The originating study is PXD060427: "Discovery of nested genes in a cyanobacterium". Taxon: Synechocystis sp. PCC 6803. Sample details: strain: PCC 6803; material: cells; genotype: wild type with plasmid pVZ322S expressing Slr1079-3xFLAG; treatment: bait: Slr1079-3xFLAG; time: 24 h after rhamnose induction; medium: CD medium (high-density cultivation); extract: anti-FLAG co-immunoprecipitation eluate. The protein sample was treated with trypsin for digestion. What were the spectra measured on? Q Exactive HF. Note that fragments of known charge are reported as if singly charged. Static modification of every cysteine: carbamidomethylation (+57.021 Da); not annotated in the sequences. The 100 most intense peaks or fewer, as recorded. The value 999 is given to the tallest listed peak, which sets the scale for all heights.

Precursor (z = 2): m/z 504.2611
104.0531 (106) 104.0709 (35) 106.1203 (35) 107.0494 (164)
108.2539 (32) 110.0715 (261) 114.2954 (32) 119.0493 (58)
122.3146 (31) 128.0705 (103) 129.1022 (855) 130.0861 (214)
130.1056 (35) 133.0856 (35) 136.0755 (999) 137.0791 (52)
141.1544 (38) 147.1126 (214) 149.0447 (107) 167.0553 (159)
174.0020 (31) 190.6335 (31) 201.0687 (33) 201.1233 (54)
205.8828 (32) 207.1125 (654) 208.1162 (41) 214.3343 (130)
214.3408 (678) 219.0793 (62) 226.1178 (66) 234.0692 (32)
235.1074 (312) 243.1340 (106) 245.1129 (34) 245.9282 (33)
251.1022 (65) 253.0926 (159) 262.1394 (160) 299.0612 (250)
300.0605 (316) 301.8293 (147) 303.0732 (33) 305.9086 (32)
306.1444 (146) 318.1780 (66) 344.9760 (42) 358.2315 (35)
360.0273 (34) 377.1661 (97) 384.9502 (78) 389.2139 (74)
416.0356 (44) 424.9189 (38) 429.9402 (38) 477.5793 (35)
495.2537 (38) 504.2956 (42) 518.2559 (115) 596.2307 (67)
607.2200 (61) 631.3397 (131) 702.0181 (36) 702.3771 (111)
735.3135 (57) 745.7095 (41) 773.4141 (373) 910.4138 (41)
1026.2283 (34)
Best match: AYAALEANGK (confidence 99%)
Modifications: none
Chemical formula: C44H70N12O15
Error: -0.7 ppm
Explained intensity: 50%
Bonds covered: 7 of 9
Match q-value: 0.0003
Organism: Synechocystis sp.
Fragment matches: 129.1022 is y1-H2O | 130.0861 is y1-NH3 | 130.1056 is y1-H2O isotope | 136.0755 is imm. Y | 137.0791 is imm. Y isotope | 147.1126 is y1 | 207.1125 is a2 | 208.1162 is a2 isotope | 235.1074 is b2 | 306.1444 is b3 | 318.1780 is y3 | 389.2139 is y4 | 495.2537 is precursor-H2O++ | 518.2559 is y5 | 631.3397 is y6 | 702.3771 is y7 | 773.4141 is y8